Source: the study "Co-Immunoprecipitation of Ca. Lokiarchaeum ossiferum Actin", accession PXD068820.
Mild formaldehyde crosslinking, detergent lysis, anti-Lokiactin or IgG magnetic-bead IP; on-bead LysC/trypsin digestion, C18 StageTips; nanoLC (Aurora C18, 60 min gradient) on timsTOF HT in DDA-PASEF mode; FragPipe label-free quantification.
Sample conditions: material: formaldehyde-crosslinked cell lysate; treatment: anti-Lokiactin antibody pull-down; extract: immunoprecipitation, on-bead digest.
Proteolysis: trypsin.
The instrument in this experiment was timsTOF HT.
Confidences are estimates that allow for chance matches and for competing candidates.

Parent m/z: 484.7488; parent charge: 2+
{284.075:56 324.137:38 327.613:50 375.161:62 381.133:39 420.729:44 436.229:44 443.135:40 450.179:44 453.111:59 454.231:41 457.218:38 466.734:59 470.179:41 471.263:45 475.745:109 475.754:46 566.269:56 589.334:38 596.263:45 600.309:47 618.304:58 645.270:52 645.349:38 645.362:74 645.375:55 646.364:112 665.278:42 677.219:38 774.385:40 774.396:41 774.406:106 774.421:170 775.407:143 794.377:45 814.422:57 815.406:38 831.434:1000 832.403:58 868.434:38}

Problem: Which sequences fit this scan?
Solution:
- HGEGNVSLR: high

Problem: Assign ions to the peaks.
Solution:
ion	m/z
parent-H2O++	475.745
y6+	645.362
y7+	774.406
b8+	794.377
y8+	831.434

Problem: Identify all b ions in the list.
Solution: b8.

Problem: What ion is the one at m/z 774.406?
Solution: Identity of m/z 774.406: y7+ - the last 7 residues (EGNVSLR), charge 1+.

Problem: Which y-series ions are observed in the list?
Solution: y6, y7 and y8.

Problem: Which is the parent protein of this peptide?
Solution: L-fuculose phosphate aldolase (NEF87_003185, A0ABY6HTQ4), residues 27 to 35.